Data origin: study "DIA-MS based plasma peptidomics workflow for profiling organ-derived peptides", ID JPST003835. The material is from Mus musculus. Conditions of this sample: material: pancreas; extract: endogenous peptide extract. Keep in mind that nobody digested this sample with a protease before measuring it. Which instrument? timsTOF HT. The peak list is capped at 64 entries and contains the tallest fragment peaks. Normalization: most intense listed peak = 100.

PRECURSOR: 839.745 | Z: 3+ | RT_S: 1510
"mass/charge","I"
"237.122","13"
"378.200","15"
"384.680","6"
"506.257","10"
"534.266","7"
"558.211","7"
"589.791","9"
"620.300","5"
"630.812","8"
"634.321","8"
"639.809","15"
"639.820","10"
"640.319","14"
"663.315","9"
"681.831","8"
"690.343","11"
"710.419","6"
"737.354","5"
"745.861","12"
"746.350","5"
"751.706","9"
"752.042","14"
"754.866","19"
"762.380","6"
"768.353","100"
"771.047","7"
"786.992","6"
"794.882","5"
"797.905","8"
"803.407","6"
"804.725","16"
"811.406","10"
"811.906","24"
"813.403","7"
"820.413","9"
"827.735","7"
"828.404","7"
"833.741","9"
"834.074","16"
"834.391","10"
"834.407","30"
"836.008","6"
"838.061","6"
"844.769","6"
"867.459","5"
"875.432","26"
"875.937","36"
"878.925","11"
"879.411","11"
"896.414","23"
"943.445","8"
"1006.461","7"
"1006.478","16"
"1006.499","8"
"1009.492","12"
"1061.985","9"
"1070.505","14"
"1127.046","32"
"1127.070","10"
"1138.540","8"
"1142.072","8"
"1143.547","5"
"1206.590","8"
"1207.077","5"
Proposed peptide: TYLQQQMRQTTELQPLHGEES
Assignment confidence: secure
Close rivals: -
Calculated mass: 2516.1966 Da
Backbone bonds with an ion: 13 of 20
From protein: Hepcidin-2 (Hamp2, Q80T19)
Protein positions: 24-44
Taxon: Mus musculus
Residues the ladder does not order: T1-Y2, M7-T10, P15-L16, H17-E19
Labelled peaks: 768.353: y7 | 875.937: b14++ 13C | 1127.046: y19++ | 834.407: precursor-NH3+++ 13C | 875.432: b14++ | 896.414: y8 | 754.866: b12++ | 1006.478: y17++ | 834.074: precursor-NH3+++ | 378.200: b3 | 752.042: y19+++ 13C | 1070.505: y18++ | 640.319: b10++ 13C | 237.122: a2 | 1009.492: y9 | 745.861: b12-H2O++ | 690.343: b11++ | 811.406: b13++ | 639.820: b10++ | 506.257: b4 | 833.741: precursor-H2O+++ | 1061.985: y18-NH3++ | 663.315: int(PLHGEE) | 751.706: y19+++ | 681.831: b11-NH3++ | 1142.072: b19++ | 1138.540: y10 | 634.321: b5 | 630.812: b10-H2O++ | 1206.590: b20++ | 534.266: int(PLHGE) | 558.211: y5 | 384.680: y7++ | 762.380: b6 | 620.300: y11++ | 746.350: b12-NH3++